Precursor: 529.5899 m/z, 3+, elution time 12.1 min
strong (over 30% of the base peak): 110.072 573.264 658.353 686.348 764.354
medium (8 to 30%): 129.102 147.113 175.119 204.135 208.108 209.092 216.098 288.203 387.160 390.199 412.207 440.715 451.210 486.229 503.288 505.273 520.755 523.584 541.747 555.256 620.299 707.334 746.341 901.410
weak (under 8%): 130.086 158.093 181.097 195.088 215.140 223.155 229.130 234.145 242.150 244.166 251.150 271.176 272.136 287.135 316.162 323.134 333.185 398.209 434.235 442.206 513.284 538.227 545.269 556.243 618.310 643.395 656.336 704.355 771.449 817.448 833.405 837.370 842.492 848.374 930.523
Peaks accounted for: 175.119 [y1], 333.185 [y3], 434.235 [y4], 505.273 [y5], 620.299 [y6], 707.334 [y7], 764.354 [y8], 901.410 [y9], 451.210 [y9^2+], 272.136 [b2], 387.160 [b3], 486.229 [b4], 573.264 [b5], 287.135 [b5^2+], 686.348 [b6], 412.207 [b7^2+], 440.715 [b8^2+], 541.747 [b10^2+], 158.093 [y1-NH3], 229.130 [y2-NH3], 316.162 [y3-NH3], 746.341 [y8-H2O], 442.206 [y9-H2O^2+], 555.256 [b5-H2O], 545.269 [a5], 658.353 [a6], 523.584 [parent-H2O^3+], 195.088 [HG internal], 223.155 [LH-CO internal], 251.150 [LH internal], 110.072 [Imm-H]
Proposed peptide: RDDVSLHGSDATSAR
Posterior probability: 99%
Also possible: n/a
PTMs: none
Formula: C62H103N23O26
Intensity explained: 70%
Bonds covered: 12 of 14
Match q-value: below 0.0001

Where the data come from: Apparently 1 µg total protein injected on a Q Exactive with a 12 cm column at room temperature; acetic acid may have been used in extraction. The proteins underwent trypsin digestion. Fragmentation was done with HCD.